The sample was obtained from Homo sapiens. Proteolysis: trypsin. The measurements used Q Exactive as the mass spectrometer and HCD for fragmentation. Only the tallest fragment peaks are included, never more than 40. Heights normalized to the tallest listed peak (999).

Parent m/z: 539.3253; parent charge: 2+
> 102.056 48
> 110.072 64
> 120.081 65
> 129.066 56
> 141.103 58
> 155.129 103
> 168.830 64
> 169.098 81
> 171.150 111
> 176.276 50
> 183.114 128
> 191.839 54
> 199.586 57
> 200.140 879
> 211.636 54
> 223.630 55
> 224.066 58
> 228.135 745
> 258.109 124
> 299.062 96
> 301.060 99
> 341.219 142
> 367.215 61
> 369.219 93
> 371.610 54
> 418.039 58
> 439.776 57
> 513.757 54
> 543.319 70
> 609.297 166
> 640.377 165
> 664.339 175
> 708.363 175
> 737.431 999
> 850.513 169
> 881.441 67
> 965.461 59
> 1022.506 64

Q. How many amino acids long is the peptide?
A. 10 residues long.

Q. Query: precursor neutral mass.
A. The calculation (m/z − 1.00728) × 2 returns 1076.636 Da.

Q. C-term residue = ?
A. Lysine [K].

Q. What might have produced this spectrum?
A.
1. NIIPPLSSTK(+8.01), probability 99%

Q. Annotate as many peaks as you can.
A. 155.129 = y1 +K(+8.01) | 543.319 = y5 | 640.377 = y6 +P | 737.431 = y7 +P | 369.219 = y7^2 | 850.513 = y8 +I | 228.135 = b2 +NI | 341.219 = b3 +I | 200.140 = a2

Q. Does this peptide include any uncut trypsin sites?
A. No, none.

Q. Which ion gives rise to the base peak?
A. What appears at m/z 737.431 is y7, namely the last 7 residues (PPLSSTK), charge 1+.